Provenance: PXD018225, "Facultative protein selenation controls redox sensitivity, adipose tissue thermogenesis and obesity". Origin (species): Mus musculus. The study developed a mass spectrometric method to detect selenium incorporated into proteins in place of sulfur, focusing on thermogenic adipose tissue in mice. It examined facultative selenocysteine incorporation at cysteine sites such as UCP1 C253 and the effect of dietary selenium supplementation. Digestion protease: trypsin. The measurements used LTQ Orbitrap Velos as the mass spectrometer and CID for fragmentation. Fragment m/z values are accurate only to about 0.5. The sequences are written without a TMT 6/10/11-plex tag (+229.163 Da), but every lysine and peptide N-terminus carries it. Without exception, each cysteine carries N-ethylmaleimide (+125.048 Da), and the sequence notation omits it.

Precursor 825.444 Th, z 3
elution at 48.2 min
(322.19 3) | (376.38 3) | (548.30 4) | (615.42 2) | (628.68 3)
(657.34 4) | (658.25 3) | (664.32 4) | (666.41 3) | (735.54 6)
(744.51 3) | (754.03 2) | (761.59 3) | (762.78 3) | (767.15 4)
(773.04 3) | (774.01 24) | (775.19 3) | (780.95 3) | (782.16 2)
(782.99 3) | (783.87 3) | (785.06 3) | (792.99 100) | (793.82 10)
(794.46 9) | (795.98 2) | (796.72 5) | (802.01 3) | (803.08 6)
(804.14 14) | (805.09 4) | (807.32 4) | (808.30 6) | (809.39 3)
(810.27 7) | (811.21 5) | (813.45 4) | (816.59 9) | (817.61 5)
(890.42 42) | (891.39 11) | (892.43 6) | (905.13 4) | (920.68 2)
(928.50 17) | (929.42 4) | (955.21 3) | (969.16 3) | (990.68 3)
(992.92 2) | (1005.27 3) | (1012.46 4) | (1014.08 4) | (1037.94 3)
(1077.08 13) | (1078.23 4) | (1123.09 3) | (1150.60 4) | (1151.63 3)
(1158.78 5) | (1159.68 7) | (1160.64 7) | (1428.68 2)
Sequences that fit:
1. GLHEFDALKDPEVNEFR - almost certain
Modified residues: only the fixed ones
Formula: C106[13C]8H174N26[15N]2O33
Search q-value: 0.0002
Protein: Phosphatidylinositol 4,5-bisphosphate 3-kinase catalytic subunit beta isoform (Pik3cb, Q8BTI9)
Protein positions: 127-143
Taxon: Mus musculus
Measured neutral mass: 2473.310 Da
Residues the ladder does not order: G1-E4, A7-K9, P11-E12, V13-E15
Peak assignments: 322.19: y2, 664.32: y5, 890.42: y7, 774.01: y11++, 905.13: y13++, 666.41: b4, 813.45: b5, 928.50: b6, 735.54: b9++, 792.99: b10++, 1077.08: b15++, 1150.60: b16++, 891.39: y7 isotope, 929.42: b6 isotope